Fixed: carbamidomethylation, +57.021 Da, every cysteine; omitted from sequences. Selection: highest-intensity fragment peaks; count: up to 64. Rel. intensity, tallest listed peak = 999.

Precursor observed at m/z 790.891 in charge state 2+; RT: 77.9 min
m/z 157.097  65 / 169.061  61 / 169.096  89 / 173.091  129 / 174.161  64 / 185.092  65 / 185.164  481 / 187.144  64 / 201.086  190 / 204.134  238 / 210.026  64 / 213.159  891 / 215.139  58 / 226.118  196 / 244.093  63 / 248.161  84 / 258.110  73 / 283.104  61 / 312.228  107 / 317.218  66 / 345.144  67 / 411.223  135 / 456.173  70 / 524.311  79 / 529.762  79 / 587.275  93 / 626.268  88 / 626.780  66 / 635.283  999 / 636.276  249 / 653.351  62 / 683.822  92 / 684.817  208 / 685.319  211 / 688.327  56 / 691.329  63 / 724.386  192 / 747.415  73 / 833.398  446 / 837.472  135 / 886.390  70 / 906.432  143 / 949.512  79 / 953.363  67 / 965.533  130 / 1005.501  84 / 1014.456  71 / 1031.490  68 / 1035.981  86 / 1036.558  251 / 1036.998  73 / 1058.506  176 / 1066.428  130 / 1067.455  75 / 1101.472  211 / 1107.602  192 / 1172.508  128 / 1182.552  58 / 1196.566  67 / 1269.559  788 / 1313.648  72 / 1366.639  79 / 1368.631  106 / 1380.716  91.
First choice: AEGSEAAQLAEIYTK
Posterior probability: 99%
Modified residues: none
Calculated monoisotopic mass: 1579.7730 Da
Intensity explained: 19%
Bonds covered: 12 of 14
Order taken from the database: A1-E2, T14-K15
Annotated peaks:
y2: 248.161
y3: 411.223
y4: 524.311
y5: 653.351
y6: 724.386
y7: 837.472
y8: 965.533
y9: 1036.558
y10: 1107.602
y13: 1380.716
b2: 201.086
b3: 258.110
b4: 345.144
b5-H2O: 456.173
a2: 173.091

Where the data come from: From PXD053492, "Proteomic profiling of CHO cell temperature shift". The sample originates from Cricetulus griseus. Sample conditions: strain: CHO-K1 (monoclonal antibody producing); material: cells; medium: SFM-II; treatment: temperature shift to 31 °C. The proteins had been digested by trypsin. Instrument and fragmentation method: Orbitrap Eclipse, HCD.